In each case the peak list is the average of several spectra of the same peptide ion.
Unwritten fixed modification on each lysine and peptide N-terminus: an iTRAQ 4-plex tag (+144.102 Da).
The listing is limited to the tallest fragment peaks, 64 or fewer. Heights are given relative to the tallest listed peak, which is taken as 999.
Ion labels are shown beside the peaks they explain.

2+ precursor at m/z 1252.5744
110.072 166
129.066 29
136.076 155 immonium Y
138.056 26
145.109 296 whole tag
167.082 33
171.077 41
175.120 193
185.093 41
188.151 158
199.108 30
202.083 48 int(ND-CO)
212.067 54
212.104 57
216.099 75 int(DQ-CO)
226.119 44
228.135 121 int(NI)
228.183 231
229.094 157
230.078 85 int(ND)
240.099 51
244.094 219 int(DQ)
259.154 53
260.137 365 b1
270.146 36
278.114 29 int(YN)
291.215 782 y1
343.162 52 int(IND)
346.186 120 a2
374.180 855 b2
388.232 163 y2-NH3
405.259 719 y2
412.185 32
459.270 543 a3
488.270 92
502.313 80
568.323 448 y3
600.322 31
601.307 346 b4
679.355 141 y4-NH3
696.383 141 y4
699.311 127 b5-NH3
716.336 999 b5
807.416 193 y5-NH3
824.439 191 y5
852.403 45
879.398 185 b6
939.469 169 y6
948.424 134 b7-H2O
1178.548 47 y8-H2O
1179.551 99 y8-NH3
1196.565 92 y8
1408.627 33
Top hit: DNINDYSLNDQEDQQYNK (confidence 99%)
Calculated monoisotopic mass: 2503.1343 Da; Bonds covered: 12 of 17

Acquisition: Organism of origin: Plasmodium falciparum. Precursors were fragmented using HCD.